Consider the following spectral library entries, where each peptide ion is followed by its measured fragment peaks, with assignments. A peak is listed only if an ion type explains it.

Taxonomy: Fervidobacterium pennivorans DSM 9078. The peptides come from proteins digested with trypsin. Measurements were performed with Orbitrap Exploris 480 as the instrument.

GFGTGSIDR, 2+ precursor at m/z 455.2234
120.080: 67 <Imm-F>
131.081: 7 <int(GT-28)>
158.092: 2 <y1-17>
159.075: 4 <int(GT)>
175.118: 28 <y1>
177.101: 100 <a2>
205.096: 25 <b2>
262.118: 6 <b3>
273.118: 3 <y2-17>
290.144: 3 <y2>
315.662: 3 <y6-18^2>
344.173: 18 <y7-18^2>
386.202: 2 <y3-17>
403.229: 3 <y3>
417.706: 3 <y8-18^2>
446.219: 6 <p-18^2>
490.259: 10 <y4>
530.258: 2 <y5-17>
547.280: 35 <y5>
648.328: 15 <y6>
687.339: 17 <y7-18>
705.349: 76 <y7>
Estimated confidence: 0.99

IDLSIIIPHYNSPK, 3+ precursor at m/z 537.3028
129.102: 55 <y1-18>
130.086: 10 <y1-17>
136.075: 47 <Imm-Y>
147.112: 23 <y1>
199.180: 22 <int(II-28)>
201.123: 65 <a2>
227.176: 12 <int(II)>
229.118: 41 <b2>
244.165: 11 <y2>
299.134: 10 <int(NSP)>
314.207: 26 <a3>
411.221: 16 <b4-18>
421.709: 26 <y7^2>
608.303: 12 <y5>
745.365: 13 <y6>
842.414: 100 <y7>
955.502: 21 <y8>
1068.581: 21 <y9>
Estimated confidence: 0.99

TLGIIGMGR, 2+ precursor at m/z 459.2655
143.118: 12 <int(LG-28)>
158.092: 2 <y1-17>
171.112: 3 <int(LG)>
175.119: 6 <y1>
187.144: 100 <a2>
189.069: 1 <int(GM)>
215.114: 3 <y2-17>
215.138: 21 <b2>
232.140: 2 <y2>
254.150: 2 <b3-18>
272.161: 23 <b3>
284.197: 2 <int(LGI)>
341.217: 2 <int(GIIG)>
346.154: 1 <y3-17>
357.249: 5 <a4>
363.181: 1 <y3>
385.246: 2 <b4>
403.173: 3 <y4-17>
420.202: 20 <y4>
516.256: 3 <y5-17>
533.286: 34 <y5>
646.371: 8 <y6>
686.370: 2 <y7-17>
703.391: 80 <y7>
816.480: 2 <y8>
Estimated confidence: 0.99